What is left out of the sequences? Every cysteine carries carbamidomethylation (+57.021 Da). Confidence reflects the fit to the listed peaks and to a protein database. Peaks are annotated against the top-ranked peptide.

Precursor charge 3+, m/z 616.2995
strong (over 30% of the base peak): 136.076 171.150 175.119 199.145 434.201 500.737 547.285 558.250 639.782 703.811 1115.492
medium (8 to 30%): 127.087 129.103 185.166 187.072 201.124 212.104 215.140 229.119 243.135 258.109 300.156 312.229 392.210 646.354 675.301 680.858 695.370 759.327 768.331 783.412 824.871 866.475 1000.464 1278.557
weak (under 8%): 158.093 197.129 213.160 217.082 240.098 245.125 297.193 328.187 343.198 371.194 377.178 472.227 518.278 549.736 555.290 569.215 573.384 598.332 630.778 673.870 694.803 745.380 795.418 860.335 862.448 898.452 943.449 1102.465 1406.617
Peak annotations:
a2: 171.150
b2: 199.145
y10: 1115.492
y5: 547.285
y4: 434.201
y10^2+: 558.250
y1: 175.119
Y immonium: 136.076
y13^2+: 703.811
y11^2+: 639.782
y9^2+: 500.737
y6: 646.354
y9: 1000.464
internal-LE-28: 215.140
internal-LE: 243.135
y7: 783.412
internal-LEG: 300.156
y11: 1278.557
y14-18^2+: 759.327
y14^2+: 768.331
y15^2+: 824.871
internal-VL-28: 185.166
internal-EG: 187.072
internal-EGA: 258.109
y7^2+: 392.210
y12^2+: 675.301
b3: 312.229
internal-LEGA: 371.194
y8: 943.449
internal-VL: 213.160
y13-18^2+: 694.803
y13: 1406.617
y11-18^2+: 630.778
y3: 377.178
y8^2+: 472.227
y1-17: 158.093
y10-17^2+: 549.736
internal-EGA-18: 240.098
First choice: VVLEGAYN(deam)GCHVIGSDR [99%]
Elemental formula: C78H123N23O27S
Monoisotopic mass: 1845.8679 Da
Intensity explained: 81%
Cleavages seen: 14 of 16
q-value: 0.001
Stretches of unproven order: S15-D16

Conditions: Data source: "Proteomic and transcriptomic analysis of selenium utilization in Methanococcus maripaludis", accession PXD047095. Taxon: Methanococcus maripaludis. The sample: strain: JJ (DSM 2067); genome: CP026606; material: cells; medium: McSe medium. The proteins had been digested by trypsin. Recorded with HCD fragmentation (instrument: Q Exactive).